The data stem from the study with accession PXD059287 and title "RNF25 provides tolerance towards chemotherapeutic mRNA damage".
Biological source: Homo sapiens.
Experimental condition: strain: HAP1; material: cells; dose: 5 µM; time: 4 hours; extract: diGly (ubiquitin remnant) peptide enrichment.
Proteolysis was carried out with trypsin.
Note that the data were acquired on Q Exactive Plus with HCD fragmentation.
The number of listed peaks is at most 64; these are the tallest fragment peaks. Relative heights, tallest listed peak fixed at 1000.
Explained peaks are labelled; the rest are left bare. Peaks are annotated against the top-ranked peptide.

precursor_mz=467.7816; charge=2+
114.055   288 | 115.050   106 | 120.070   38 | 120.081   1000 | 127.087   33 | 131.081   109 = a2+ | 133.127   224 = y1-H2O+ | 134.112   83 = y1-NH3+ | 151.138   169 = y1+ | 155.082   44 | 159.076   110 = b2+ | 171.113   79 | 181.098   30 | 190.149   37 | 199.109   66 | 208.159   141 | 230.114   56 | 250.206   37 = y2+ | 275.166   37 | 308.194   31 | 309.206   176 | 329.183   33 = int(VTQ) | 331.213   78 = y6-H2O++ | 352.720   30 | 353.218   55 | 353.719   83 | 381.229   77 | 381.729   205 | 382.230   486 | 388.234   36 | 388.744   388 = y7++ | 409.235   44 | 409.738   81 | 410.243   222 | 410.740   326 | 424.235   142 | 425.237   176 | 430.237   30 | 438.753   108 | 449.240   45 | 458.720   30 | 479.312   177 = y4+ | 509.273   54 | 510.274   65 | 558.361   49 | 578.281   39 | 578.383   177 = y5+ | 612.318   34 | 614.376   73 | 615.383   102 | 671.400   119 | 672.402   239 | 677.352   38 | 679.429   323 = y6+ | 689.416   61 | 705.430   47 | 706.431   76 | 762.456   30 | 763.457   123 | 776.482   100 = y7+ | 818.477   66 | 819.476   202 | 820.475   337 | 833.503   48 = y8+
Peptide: TGPTVTQVK[Label:2H(4)] (confidence 0.99)
Bonds covered: 7 of 8 | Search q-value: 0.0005 | Neutral mass: 933.549 Da | Residues the ladder does not order: T6-Q7